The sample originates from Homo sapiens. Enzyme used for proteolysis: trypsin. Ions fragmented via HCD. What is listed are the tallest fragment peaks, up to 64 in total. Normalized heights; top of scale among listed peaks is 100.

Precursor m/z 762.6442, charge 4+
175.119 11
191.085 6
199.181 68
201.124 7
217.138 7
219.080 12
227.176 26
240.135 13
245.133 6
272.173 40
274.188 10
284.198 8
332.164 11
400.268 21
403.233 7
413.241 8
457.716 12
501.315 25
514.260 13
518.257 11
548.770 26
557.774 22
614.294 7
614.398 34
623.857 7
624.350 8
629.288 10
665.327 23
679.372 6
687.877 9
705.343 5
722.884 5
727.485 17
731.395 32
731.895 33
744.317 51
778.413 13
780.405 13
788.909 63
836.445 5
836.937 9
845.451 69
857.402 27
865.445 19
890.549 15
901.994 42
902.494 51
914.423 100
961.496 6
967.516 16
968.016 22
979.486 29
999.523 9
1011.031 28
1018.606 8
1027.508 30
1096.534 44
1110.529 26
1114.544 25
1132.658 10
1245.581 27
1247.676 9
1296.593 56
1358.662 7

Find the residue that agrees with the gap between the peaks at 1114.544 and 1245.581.
They sit 131.037 apart, and that matches methionine (M) (residue mass 131.040).

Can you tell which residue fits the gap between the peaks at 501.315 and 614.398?
With a residue mass of 113.084, leucine or isoleucine (L/I) matches the gap of 113.083.

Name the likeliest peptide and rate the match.
1. REVEDDLGLSMLIDSQNNQYILTKPR - 0.99

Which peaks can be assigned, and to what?
175.119: y1
191.085: SM-CO internal
199.181: LI-CO internal
201.124: LS internal
217.138: ML-CO internal
219.080: SM internal
227.176: LI internal
245.133: ML internal
272.173: y2
284.198: LGL internal
332.164: LSM internal
400.268: y3
457.716: b8^2
501.315: y4
514.260: b4
548.770: b10-H2O^2
557.774: b10^2
614.294: b11-H2O^2
614.398: y5
629.288: b5
679.372: y11-NH3^2
687.877: y11^2
722.884: y12-NH3^2
727.485: y6
731.395: y12^2
731.895: y12^2 iso1
744.317: b6
788.909: y13^2
836.445: y14-H2O^2
836.937: y14-NH3^2
845.451: y14^2
857.402: b7
890.549: y7
901.994: y15^2
902.494: y15^2 iso1
914.423: b8
967.516: y16^2
968.016: y16^2 iso1
1011.031: y17^2
1018.606: y8
1027.508: b9
1096.534: b10-H2O
1114.544: b10
1132.658: y9
1245.581: b11
1358.662: b12

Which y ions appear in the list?
y1, y2, y3, y4, y5, y6, y7, y8, y9, y11, y12, y13, y14, y15, y16 and y17.

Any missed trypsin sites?
1, located after R1.